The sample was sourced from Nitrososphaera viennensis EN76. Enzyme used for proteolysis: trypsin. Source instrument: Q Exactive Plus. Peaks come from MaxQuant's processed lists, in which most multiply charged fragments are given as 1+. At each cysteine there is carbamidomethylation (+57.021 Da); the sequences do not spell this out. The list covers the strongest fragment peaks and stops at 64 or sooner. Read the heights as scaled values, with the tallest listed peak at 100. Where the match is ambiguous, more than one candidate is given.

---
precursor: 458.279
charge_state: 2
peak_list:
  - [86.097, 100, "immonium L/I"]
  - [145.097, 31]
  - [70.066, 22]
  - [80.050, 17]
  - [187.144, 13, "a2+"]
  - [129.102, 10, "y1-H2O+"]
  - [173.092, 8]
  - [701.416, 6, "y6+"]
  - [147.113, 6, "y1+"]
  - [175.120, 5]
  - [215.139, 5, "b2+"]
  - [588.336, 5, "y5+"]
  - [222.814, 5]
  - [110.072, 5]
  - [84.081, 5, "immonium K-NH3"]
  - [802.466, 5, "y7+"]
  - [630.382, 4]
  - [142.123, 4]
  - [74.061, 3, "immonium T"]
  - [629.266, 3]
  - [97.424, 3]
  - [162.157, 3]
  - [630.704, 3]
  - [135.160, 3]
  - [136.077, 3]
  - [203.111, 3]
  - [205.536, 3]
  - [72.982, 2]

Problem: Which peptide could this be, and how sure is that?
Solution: LTLEQAIK
Est. probability: 99%

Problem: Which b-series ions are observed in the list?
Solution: b2.

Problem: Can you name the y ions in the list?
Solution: y1, y5, y6 and y7.

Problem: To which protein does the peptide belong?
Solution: 4Fe-4S ferredoxin iron-sulfur binding domain protein (NVIE_000360, A0A060HBR3), residues 145 to 152.